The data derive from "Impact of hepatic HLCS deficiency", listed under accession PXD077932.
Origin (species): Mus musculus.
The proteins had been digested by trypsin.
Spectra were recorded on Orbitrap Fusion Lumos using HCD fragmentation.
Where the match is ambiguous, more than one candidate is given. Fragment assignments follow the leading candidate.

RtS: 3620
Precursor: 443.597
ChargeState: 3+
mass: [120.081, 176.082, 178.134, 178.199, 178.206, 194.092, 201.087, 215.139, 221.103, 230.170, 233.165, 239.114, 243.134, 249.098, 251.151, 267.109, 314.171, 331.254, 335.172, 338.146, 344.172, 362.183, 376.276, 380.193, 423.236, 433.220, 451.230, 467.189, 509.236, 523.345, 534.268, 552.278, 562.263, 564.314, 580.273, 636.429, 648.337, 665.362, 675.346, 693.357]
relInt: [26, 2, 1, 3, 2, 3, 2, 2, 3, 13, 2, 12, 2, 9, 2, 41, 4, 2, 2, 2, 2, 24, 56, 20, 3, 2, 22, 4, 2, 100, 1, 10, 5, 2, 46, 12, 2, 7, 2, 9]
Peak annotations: 120.081 imm F; 201.087 internal-AE; 215.139 internal-EL-CO; 230.170 intact tag; 239.114 a2; 243.134 internal-EL; 249.098 b2-H2O; 267.109 b2; 314.171 internal-ELA; 362.183 b3-H2O; 376.276 y1; 380.193 b3; 423.236 a4; 433.220 b4-H2O; 451.230 b4; 523.345 y2; 552.278 a5; 562.263 b5-H2O; 580.273 b5; 636.429 y3; 665.362 a6; 675.346 b6-H2O; 693.357 b6
Best match: HELAEIIFK[TMT6plex]
Match probability: 99%
Molecular formula: C60[13C]4H102N13[15N]O16 | Intensity explained: 92% | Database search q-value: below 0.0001 | Measured neutral mass: 1327.769 Da